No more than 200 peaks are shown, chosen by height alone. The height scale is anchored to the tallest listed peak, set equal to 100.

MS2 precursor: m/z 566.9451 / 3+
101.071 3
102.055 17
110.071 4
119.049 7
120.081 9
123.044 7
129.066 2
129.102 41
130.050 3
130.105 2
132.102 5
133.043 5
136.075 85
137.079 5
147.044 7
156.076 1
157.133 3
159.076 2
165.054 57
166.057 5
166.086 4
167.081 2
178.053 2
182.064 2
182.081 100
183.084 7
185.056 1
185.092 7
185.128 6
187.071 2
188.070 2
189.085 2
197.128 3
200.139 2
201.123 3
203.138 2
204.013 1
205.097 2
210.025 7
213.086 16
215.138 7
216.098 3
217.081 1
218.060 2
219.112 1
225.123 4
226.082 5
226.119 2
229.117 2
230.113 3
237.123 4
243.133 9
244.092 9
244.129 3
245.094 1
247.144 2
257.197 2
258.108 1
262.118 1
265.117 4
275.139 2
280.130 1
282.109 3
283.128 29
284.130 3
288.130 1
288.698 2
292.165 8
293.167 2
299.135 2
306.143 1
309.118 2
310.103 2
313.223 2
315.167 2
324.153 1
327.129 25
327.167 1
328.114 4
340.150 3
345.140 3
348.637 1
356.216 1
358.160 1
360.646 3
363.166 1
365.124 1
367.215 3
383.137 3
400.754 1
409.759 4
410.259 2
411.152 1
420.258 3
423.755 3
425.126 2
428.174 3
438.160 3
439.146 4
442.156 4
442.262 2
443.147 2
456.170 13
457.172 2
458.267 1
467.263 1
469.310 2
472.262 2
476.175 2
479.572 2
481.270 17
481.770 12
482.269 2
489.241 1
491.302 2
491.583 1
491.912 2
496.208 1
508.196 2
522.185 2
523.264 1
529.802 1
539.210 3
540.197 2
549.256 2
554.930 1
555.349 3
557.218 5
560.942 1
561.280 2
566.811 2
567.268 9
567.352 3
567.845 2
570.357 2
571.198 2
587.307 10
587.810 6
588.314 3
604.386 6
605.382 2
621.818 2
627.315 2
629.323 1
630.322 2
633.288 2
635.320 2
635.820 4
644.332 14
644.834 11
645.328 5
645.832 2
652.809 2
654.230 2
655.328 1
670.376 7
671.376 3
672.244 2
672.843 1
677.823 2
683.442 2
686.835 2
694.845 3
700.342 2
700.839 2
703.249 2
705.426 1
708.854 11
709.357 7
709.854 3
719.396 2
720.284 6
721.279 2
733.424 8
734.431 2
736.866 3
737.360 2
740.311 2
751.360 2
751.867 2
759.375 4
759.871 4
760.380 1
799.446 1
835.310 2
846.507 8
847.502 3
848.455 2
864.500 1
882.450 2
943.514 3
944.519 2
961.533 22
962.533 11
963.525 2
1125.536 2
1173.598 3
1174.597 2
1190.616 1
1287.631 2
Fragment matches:
182.081,y1+ +Y
283.128,y2+ +T
292.165,b2+ +YK
420.258,b3+ +K
491.302,b4+ +A
604.386,b5+ +L
733.424,b6+ +E
367.215,b6++
846.507,b7+ +L
423.755,b7++
961.533,b8+ +D
481.270,b8++
529.802,b9++ +P
1173.598,b10+ +D
587.307,b10++
644.332,b11++ +N
708.854,b12++ +E
759.375,b13++ +T
265.117,y2-H2O+
508.196,y4-H2O+
720.284,y6-H2O+
835.310,y7-H2O+
759.871,y13-NH3++
275.139,b2-NH3+
943.514,b8-H2O+
472.262,b8-H2O++
635.320,b11-H2O++
635.820,b11-NH3++
700.342,b12-NH3++
705.426,a6+
560.942,precursor-H2O+++
157.133,internal AL-CO
185.092,internal DP-CO
185.128,internal AL
200.139,internal KA
201.123,internal LD-CO
213.086,internal DP
215.138,internal LE-CO
216.098,internal NE-CO
225.123,internal LE-H2O
226.082,internal NE-H2O
229.117,internal LD
243.133,internal LE
244.092,internal NE
257.197,internal KK
313.223,internal KAL
327.129,internal PDN
328.114,internal DPD
340.150,internal ELD-H2O
345.140,internal NET
356.216,internal LEL
358.160,internal ELD
442.156,internal DPDN
442.262,internal KALE
456.170,internal PDNE
557.218,internal PDNET
102.055,imm. E
136.075,imm. Y
137.079,imm. Y M+1
183.084,y1+ M+1
245.094,internal NE M+1
284.130,y2+ M+1
293.167,b2+ M+1
457.172,internal PDNE M+1
481.770,b8++ M+1
482.269,b8++ M+2
561.280,precursor-H2O+++ M+1
587.810,b10++ M+1
588.314,b10++ M+2
644.834,b11++ M+1
700.839,b12-NH3++ M+1
709.357,b12++ M+1
709.854,b12++ M+2
734.431,b6+ M+1
944.519,b8-H2O+ M+1
962.533,b8+ M+1
1174.597,b10+ M+1
Sequence: YKKALELDPDNETY
Estimated confidence: confident, 98%
Modifications: none
Monoisotopic mass: 1697.8148 Da
Precursor error: -0.8 ppm
Cleavages seen: 12 of 13
Protein match: Small glutamine-rich tetratricopeptide repeat-containing protein alpha (SGTA, O43765)
Species: Homo sapiens

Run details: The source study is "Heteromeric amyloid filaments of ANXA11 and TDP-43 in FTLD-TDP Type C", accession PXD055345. The sample was obtained from Homo sapiens. Conditions of this sample: material: prefrontal cortex, sarkosyl-insoluble filament extract; clinical group: FTLD-TDP type C; extract: sarkosyl-insoluble, chymotrypsin digest; fraction: 1. Protease for the digest: chymotrypsin. Setup: Q Exactive Plus, HCD.